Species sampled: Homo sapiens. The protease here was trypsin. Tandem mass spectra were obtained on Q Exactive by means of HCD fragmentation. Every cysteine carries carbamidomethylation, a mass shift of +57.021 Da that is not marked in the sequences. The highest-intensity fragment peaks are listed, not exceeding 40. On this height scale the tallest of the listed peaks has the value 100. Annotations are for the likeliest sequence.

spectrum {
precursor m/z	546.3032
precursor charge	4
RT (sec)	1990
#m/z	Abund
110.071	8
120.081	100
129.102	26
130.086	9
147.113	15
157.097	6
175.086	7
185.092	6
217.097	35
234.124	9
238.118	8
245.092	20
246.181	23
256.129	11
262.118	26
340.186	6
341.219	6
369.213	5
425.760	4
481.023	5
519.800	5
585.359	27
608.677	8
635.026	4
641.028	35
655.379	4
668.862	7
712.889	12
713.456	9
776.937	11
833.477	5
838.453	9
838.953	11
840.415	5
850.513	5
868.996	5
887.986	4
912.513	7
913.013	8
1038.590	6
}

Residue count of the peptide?
Residue count: 20.

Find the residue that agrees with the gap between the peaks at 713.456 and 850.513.
With a residue mass of 137.059, histidine (H) matches the gap of 137.057.

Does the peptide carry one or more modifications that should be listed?
The answer is no.

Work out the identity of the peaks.
147.11  y1 +K
246.18  y2 +V
585.36  y5 +PIE
713.46  y6 +K
850.51  y7 +H
425.76  y7++
1038.59  y9 +ST
519.80  y9++
655.38  y12++ +SAL
712.89  y13++ +D
776.94  y14++ +K
833.48  y15++ +L
869.00  y16++ +A
912.51  y17++ +S
608.68  y17+++
641.03  y18+++ +P
481.02  y18++++
262.12  b2 +FN
129.10  y1-H2O
130.09  y1-NH3
245.09  b2-NH3
234.12  a2
157.10  internal PS-CO
185.09  internal PS
238.12  internal PSA-H2O
256.13  internal PSA
340.19  internal PIE
369.21  internal PSAL
110.07  imm(H)
120.08  imm(F)
913.01  y17++ isotope

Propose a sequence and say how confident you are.
1. FNPSALKDSALSTHKPIEVK (99%)